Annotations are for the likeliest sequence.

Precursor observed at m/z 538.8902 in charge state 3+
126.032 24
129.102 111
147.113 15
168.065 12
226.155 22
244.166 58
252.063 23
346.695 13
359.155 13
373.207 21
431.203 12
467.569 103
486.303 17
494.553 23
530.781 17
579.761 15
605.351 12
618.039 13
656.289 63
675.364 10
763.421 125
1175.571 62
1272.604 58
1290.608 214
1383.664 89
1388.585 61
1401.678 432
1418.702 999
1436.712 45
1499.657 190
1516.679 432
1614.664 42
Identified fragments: none made
Likeliest peptide: unidentified

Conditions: Material from Exaiptasia diaphana was analysed. Recorded for this sample: material: whole anemones; extract: TiO2 phosphopeptide enrichment after high pH fractionation. The protease used was trypsin. Where isotope peaks gave a fragment's charge, it was converted to its singly charged m/z.